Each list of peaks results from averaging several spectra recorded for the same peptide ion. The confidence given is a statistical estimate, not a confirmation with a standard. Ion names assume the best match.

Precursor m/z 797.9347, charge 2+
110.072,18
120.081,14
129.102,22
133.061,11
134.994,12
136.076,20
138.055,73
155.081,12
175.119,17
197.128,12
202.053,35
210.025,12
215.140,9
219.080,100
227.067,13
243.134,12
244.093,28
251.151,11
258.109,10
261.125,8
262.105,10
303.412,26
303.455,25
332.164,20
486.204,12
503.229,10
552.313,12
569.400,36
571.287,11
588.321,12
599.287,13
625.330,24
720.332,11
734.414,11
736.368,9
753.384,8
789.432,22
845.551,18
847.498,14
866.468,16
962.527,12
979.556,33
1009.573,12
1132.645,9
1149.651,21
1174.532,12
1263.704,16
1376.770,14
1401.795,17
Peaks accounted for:
110.07 immonium H
133.06 y1
155.08 b2-CH4SO
215.14 int(LE-CO)
219.08 b2
243.13 int(LE)
244.09 y2-H2O
251.15 int(HL)
261.13 int(M(+15.99)L)
262.11 y2
332.16 b3
486.20 b5-NH3
503.23 b5
552.31 b6-CH4SO
599.29 b6-NH3
625.33 y5
736.37 y6-NH3
753.38 y6
789.43 precursor-NH3 2+
866.47 y7
962.53 y8-NH3
979.56 y8
1132.65 y10-NH3
1149.65 y10
1263.70 y11
1376.77 y12
Possible identities:
1) AM(+15.99)LNGILLQHLLEN - 99%
PTMs: oxidation on M2
Formula: C70H119N19O21S
Calculated monoisotopic mass: 1593.8549 Da
Explained intensity: 51%
Backbone bonds with an ion: 10 of 13
Source protein: DNA-binding transcriptional dual regulator NagC (nagC, P0AF20)
Position in protein: 393-406
Protein's organism: Escherichia coli
Stretches of unproven order: A1-M2, H10-L12

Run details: Sampled organism(s): Escherichia coli. The fragmentation method was HCD.